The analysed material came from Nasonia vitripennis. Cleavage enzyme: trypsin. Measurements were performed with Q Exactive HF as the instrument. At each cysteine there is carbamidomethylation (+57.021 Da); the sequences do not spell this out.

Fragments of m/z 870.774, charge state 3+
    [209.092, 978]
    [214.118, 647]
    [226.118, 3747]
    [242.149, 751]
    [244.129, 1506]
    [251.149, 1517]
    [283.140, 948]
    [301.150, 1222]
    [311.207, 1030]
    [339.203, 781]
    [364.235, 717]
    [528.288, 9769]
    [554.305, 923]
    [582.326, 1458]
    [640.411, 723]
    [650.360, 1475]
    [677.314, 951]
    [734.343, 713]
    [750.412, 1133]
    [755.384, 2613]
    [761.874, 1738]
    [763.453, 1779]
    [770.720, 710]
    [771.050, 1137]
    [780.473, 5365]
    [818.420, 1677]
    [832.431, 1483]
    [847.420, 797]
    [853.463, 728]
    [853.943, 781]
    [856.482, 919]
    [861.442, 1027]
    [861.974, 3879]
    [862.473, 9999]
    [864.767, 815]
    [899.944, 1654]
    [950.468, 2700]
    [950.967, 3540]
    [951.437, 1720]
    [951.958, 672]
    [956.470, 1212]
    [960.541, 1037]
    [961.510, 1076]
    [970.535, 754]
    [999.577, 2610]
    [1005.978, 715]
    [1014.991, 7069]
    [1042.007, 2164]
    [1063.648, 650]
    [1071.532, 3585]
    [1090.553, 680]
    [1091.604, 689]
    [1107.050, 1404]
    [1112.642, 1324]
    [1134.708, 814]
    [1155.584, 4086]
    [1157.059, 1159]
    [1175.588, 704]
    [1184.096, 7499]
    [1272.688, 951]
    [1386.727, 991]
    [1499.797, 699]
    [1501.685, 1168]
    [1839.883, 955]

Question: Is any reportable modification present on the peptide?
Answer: The answer is no.

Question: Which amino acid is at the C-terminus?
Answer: Arginine, symbol R.

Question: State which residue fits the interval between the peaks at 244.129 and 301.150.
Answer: Between the peaks lies a gap of 57.021, matching glycine (G), for which the residue mass is 57.021.

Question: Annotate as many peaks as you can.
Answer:
m/z 528.29: y5
m/z 761.87: y13^2
m/z 818.42: y14^2
m/z 899.94: y15^2
m/z 950.47: y16^2
m/z 1014.99: y17^2
m/z 1071.53: y18^2
m/z 1107.05: y19^2
m/z 1155.58: y20^2
m/z 770.72: y20^3
m/z 1184.10: y21^2
m/z 832.43: y22^3
m/z 244.13: b2
m/z 301.15: b3
m/z 582.33: b6
m/z 1042.01: b18^2
m/z 1005.98: y17-H2O^2
m/z 226.12: b2-H2O
m/z 283.14: b3-H2O
m/z 864.77: p-H2O^3
m/z 339.20: int. GPAI
m/z 771.05: y20^3 isotope
m/z 950.97: y16^2 isotope

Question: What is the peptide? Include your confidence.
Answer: DKGPAIETYIGFIENYRDPAGQR
Confidence: 0.99
Alternative assignments: none